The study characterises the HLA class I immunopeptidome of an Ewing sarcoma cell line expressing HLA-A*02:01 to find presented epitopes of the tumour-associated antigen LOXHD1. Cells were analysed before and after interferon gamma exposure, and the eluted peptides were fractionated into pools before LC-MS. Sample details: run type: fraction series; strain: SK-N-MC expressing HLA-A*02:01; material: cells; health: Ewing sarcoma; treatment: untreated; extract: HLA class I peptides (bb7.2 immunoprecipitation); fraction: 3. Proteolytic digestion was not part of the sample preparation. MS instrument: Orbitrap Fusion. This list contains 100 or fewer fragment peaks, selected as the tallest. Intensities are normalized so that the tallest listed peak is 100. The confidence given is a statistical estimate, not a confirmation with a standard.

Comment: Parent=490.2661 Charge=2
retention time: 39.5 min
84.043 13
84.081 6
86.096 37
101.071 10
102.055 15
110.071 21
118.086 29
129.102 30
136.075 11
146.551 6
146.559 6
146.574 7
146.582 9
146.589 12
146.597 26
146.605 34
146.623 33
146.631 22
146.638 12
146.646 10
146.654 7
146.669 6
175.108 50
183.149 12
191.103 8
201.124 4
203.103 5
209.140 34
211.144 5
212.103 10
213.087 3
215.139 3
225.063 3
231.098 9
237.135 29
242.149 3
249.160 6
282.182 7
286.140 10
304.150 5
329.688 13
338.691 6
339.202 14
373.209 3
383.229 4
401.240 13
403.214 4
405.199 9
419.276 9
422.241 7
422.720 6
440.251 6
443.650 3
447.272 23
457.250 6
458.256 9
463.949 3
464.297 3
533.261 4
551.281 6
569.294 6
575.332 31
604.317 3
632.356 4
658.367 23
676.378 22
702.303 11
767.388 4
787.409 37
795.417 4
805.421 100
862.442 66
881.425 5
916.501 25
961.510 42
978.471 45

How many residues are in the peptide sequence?
It has 9 residues.

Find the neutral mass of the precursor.
A neutral mass of 978.518 Da follows from (m/z − 1.00728) × 2.

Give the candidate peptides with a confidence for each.
#1 HVPIQTEGV | 99%

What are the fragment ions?
84.043 [immonium E-18] | 86.096 [immonium L/I] | 101.071 [immonium Q] | 102.055 [immonium E] | 110.071 [immonium H] | 118.086 [y1] | 175.108 [y2] | 183.149 [internal-PI-28] | 203.103 [internal-TE-28] | 209.140 [a2] | 211.144 [internal-PI] | 213.087 [internal-TE-18] | 231.098 [internal-TE] | 237.135 [b2] | 242.149 [internal-IQ] | 286.140 [y3-18] | 304.150 [y3] | 329.688 [b6-18^2+] | 338.691 [b6^2+] | 339.202 [internal-PIQ] | 403.214 [b7^2+] | 405.199 [y4] | 419.276 [a4] | 422.720 [b8-18^2+] | 440.251 [internal-PIQT] | 447.272 [b4] | 533.261 [y5] | 569.294 [internal-PIQTE] | 575.332 [b5] | 658.367 [b6-18] | 676.378 [b6] | 787.409 [b7-18] | 805.421 [b7] | 862.442 [b8]

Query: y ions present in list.
y1, y2, y3, y4 and y5.

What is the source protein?
Protein TASOR 2 (TASOR2, Q5VWN6), residues 1061 to 1069.

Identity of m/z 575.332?
For m/z 575.332, the assignment is b5: the first 5 residues (HVPIQ), charge 1+.